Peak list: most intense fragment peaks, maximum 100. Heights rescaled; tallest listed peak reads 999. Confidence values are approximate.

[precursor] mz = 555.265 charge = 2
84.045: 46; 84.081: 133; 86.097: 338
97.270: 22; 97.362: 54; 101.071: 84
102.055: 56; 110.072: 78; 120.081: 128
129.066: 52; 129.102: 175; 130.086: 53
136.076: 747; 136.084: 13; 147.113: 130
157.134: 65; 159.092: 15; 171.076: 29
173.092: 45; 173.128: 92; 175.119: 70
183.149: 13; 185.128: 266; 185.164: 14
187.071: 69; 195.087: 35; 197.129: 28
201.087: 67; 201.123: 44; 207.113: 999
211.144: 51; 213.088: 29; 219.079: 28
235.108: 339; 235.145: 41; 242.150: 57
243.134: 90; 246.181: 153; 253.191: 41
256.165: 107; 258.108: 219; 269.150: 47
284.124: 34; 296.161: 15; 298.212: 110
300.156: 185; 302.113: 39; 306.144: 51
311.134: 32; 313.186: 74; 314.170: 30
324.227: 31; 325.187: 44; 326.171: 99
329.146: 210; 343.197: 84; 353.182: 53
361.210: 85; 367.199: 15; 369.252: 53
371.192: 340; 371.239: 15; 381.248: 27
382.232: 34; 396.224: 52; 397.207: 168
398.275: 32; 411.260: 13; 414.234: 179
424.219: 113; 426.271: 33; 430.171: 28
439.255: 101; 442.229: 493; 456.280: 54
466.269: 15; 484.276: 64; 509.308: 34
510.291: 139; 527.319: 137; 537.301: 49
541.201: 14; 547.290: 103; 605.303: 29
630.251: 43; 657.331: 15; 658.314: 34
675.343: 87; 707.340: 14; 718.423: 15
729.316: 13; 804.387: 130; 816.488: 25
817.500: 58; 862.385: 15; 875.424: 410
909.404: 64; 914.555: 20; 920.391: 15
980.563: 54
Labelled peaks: 147.113 y1 +K, 246.181 y2 +V, 361.210 y3 +D, 547.290 y4 +W, 675.343 y5 +Q, 804.387 y6 +E, 875.424 y7 +A, 235.108 b2 +AY, 306.144 b3 +A, 129.102 y1-H2O, 130.086 y1-NH3, 343.197 y3-H2O, 657.331 y5-H2O, 658.314 y5-NH3, 207.113 a2, 311.134 internal AEQ-H2O, 329.146 internal AEQ, 430.171 internal QWD, 84.045 imm E-H2O, 84.081 imm K-NH3, 101.071 imm Q, 102.055 imm E, 136.076 imm Y, 159.092 imm W
Candidate peptides:
- AYAEQWDVK 0.99
Calculated mass: 1108.5189 Da | Intensity explained: 43% | Bond coverage: 7 of 8 | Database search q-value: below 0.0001 | Protein: Protein translocase subunit SecA (secA, A1B592) | Residues: 691-699 | Taxon: Paracoccus denitrificans | Order not shown by the fragments: A1-Y2

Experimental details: Species of origin: Paracoccus denitrificans SD1. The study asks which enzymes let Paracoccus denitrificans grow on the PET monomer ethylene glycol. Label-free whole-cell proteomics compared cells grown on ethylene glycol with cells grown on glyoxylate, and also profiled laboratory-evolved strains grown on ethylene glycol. The sample: material: cells. Digestion was done with trypsin. Mass spectrometer Orbitrap Exploris 480, fragmentation HCD.